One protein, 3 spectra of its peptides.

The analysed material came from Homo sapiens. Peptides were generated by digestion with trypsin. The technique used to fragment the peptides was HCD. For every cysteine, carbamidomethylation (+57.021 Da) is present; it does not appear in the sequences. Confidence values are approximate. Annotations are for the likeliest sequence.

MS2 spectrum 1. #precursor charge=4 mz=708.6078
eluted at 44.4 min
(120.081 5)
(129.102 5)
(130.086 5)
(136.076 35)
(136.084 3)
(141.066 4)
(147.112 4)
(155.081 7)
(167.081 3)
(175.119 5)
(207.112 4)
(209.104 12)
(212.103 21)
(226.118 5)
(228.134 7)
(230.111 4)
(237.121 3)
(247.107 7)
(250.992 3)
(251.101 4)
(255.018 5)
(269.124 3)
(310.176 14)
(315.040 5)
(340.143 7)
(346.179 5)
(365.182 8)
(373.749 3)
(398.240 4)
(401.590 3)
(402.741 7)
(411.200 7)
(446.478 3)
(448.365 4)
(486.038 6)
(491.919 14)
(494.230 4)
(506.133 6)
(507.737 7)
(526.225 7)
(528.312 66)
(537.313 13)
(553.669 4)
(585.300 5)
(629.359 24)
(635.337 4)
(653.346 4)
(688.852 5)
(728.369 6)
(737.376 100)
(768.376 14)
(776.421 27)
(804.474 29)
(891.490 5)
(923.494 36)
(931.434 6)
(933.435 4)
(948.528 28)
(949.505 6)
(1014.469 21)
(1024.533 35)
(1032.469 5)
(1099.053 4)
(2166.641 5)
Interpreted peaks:
175.119: y1 +R
537.313: y4 +SKF
804.474: y7 +PGL
402.741: y7^2
948.528: y9 +GS
688.852: y14^2
737.376: y15^2 +P
491.919: y15^3
209.104: b2 +AH
340.143: b3 +M
653.346: b6 +VTL
768.376: b7 +D
931.434: b8 +Y
1032.469: b9 +T
728.369: b13^2
1014.469: b20^2
635.337: b6-18
507.737: b9-18^2
933.435: b18-18^2
155.081: internal-PG
226.118: internal-PGA
228.134: internal-VQ
411.200: internal-PGAGQ
526.225: internal-PGAGQD
120.081: Imm-F
136.076: Imm-Y
Rank 1: AHMVTLDYTVQVPGAGQDGSPGLSKFR (very strong, 99%)

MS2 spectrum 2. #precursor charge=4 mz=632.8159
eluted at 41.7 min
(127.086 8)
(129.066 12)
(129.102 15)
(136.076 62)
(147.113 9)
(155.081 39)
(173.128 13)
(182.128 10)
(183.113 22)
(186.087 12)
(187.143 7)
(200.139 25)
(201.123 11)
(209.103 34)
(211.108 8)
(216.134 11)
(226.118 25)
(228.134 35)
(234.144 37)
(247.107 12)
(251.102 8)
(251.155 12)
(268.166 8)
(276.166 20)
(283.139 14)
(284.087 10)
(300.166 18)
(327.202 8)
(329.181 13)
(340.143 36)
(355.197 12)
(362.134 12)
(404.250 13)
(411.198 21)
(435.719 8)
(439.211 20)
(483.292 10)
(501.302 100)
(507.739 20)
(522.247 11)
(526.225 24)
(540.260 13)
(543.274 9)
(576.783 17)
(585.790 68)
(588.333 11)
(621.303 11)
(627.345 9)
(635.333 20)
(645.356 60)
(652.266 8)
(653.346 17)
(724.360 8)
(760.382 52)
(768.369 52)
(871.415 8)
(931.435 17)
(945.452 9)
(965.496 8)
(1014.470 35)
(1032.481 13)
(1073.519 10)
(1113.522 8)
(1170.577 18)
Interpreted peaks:
147.113: y1 +K
234.144: y2 +S
404.250: y4 +GL
501.302: y5 +P
251.155: y5^2
588.333: y6 +S
645.356: y7 +G
760.382: y8 +D
1073.519: y12
1170.577: y13 +P
585.790: y13^2
209.103: b2 +AH
340.143: b3 +M
439.211: b4 +V
540.260: b5 +T
653.346: b6 +L
768.369: b7 +D
931.435: b8 +Y
1032.481: b9 +T
1014.470: b20^2
129.102: y1-18
216.134: y2-18
483.292: y5-18
627.345: y7-18
871.415: y9-17
435.719: y9-18^2
576.783: y13-18^2
522.247: b5-18
507.739: b9-18^2
621.303: b11-18^2
127.086: internal-PG-28
129.066: internal-GA
155.081: internal-PG
173.128: internal-VT-28
183.113: internal-VT-18
186.087: internal-GQ
200.139: internal-VQ-28
201.123: internal-VT
226.118: internal-PGA
228.134: internal-VQ
268.166: internal-PGL
283.139: internal-PGAG
327.202: internal-VQV
329.181: internal-TVQ
355.197: internal-SPGL
411.198: internal-PGAGQ
526.225: internal-PGAGQD
136.076: Imm-Y
Rank 1: AHMVTLDYTVQVPGAGQDGSPGLSK (very strong, 99%)

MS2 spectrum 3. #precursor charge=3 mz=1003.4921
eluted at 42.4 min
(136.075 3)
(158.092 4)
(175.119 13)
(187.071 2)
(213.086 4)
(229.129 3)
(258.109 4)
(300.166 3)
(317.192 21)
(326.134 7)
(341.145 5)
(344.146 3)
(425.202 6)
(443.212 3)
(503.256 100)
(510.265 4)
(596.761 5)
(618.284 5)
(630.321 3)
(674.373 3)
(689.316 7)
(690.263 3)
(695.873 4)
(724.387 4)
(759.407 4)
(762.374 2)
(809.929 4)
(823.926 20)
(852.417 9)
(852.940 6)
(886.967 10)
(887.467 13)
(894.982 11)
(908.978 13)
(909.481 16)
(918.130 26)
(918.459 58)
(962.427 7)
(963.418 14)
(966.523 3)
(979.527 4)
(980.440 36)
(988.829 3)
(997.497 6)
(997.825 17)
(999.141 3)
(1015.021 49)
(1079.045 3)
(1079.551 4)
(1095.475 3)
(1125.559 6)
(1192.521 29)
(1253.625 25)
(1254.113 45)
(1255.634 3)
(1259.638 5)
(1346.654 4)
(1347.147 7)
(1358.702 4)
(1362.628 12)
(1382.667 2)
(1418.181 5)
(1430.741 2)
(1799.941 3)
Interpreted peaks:
175.119: y1 +R
317.192: y3 +AA
503.256: y5 +GE
618.284: y6 +D
689.316: y7 +A
980.440: y9 +QY
1095.475: y10 +D
1192.521: y11 +P
596.761: y11^2
1362.628: y13 +GL
918.130: y26^3
344.146: b3 +(ac)-VDS
443.212: b4 +V
762.374: b6 +YR
510.265: b8^2 +TR
759.407: b14^2
823.926: b15^2 +E
908.978: b17^2 +GL
1015.021: b19^2 +PD
1079.045: b20^2 +Q
1253.625: b23^2 +YAD
1346.654: b25^2 +GE
158.092: y1-17
229.129: y2-17
300.166: y3-17
962.427: y9-18
963.418: y9-17
326.134: b3-18
425.202: b4-18
1259.638: b11-17
630.321: b11-17^2
1358.702: b12-17
1799.941: b17-17
997.497: precursor-18^3
997.825: precursor-17^3
187.071: internal-EG
213.086: internal-PD
258.109: internal-AEG
341.145: internal-PDQ
136.075: Imm-Y
909.481: b17^2 iso1
918.459: y26^3 iso1
1079.551: b20^2 iso1
1347.147: b25^2 iso1
Rank 1: (ac)-VDSVYRTRSLGVAAEGLPDQYADGEAAR (very strong, 99%)

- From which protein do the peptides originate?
  Glycine N-methyltransferase (GNMT, Q14749).

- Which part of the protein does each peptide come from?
  VDSVYRTRSLGVAAEGLPDQYADGEAAR (2-29), AHMVTLDYTVQVPGAGQDGSPGLSK (216-240), AHMVTLDYTVQVPGAGQDGSPGLSKFR (216-242).

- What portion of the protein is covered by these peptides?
  Residue count: 55 covered of 295 total (19%).